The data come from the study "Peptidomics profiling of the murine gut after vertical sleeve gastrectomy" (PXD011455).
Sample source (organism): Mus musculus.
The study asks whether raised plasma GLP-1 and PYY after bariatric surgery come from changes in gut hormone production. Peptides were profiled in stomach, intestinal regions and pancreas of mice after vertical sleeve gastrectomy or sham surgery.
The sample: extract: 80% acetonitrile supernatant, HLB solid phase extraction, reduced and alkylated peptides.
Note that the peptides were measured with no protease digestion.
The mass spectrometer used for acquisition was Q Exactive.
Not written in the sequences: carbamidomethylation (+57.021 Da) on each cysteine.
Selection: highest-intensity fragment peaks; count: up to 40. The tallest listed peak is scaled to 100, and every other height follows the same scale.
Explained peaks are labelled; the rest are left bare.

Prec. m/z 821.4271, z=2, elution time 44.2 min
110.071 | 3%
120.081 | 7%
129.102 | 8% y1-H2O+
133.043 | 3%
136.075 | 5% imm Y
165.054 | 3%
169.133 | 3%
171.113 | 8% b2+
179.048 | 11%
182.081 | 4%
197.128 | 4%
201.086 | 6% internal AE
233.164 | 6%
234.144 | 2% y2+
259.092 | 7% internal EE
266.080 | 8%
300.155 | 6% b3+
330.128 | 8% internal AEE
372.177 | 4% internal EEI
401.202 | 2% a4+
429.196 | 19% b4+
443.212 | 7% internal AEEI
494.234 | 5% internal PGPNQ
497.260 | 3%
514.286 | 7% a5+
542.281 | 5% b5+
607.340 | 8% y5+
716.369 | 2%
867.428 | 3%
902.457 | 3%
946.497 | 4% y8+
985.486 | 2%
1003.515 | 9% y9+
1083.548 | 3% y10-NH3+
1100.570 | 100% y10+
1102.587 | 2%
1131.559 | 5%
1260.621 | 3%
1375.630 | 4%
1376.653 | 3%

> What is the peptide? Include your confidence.
VAEEIPGPNQPLYSK
Certainty: near certain

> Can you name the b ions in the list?
b2, b3, b4 and b5.

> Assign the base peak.
At m/z 1100.570: y10+, corresponding to the last 10 residues (PGPNQPLYSK), charge 1+.